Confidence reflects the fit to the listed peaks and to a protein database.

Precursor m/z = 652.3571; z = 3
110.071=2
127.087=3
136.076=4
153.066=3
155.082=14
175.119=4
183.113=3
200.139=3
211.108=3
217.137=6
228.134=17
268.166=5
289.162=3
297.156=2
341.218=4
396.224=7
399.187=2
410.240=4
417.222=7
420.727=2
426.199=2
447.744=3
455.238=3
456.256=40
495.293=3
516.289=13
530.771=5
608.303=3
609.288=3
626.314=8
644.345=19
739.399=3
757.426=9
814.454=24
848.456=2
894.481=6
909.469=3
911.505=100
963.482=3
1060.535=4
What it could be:
* INLSESLTSVPGLQVQNR (high)
Explained intensity: 85%
Backbone bonds with an ion: 10 of 17
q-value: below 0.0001
Observed mass: 1954.049 Da
Residues whose order the peaks leave open: I1-N2, S4-V10
Matched peaks: int PG-CO (127.087) | int PG (155.082) | y1 (175.119) | a2 (200.139) | b2-NH3 (211.108) | b2 (228.134) | int PGL (268.166) | y2 (289.162) | b3 (341.218) | int PGLQ (396.224) | b4-H2O (410.240) | y3 (417.222) | y8-NH3^2 (447.744) | y8^2 (456.256) | int PGLQV (495.293) | y4 (516.289) | b6-H2O (626.314) | y5 (644.345) | b7-H2O (739.399) | y6 (757.426) | y7 (814.454) | y8-NH3 (894.481) | y8 (911.505)

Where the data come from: Proteins were cut into peptides with trypsin. MS2 fragmentation method: HCD.